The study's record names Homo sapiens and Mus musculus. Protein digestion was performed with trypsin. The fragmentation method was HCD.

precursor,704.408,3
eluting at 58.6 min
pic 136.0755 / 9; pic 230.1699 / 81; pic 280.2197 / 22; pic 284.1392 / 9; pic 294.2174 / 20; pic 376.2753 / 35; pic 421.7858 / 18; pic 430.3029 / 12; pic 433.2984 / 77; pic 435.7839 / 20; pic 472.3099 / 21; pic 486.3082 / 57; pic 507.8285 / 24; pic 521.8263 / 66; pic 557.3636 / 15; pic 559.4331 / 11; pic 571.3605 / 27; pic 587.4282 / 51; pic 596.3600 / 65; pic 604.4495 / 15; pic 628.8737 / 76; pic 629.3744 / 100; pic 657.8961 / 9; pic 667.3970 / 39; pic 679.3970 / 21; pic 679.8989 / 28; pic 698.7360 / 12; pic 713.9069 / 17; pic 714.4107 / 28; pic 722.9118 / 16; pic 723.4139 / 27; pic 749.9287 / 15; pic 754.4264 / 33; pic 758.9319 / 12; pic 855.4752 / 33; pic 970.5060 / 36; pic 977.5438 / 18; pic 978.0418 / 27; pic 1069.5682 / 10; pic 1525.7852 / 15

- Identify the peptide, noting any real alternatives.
  1. [TMT6plex]-K[TMT6plex]PWTAVDTSAYGK[TMT6plex] (confident, 99%)

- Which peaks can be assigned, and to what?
  136.08 -> imm Y, 230.17 -> whole tag, 284.14 -> int. PW, 294.22 -> b1++, 376.28 -> y1+, 433.30 -> y2+, 435.78 -> b3++, 486.31 -> b4++, 521.83 -> b5++, 559.43 -> a1+, 571.36 -> b6++, 587.43 -> b1+, 596.36 -> y3+, 628.87 -> b7++, 629.37 -> b7++ M+1, 667.40 -> y4+, 679.40 -> b8++, 679.90 -> b8++ M+1, 698.74 -> parent-NH3+++, 713.91 -> b9-H2O++, 714.41 -> b9-H2O++ M+1, 722.91 -> b9++, 723.41 -> b9++ M+1, 754.43 -> y5+, 855.48 -> y6+, 970.51 -> y7+, 1069.57 -> y8+

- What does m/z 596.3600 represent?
  The signal at m/z 596.3600 is annotated y3+: the last 3 residues (YGK), charge 1+.

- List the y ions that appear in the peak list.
  y1, y2, y3, y4, y5, y6, y7 and y8.

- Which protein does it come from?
  Cation-independent mannose-6-phosphate receptor (Igf2r, Q07113, Mus musculus), residues 1097 to 1109.

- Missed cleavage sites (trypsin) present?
  No, none.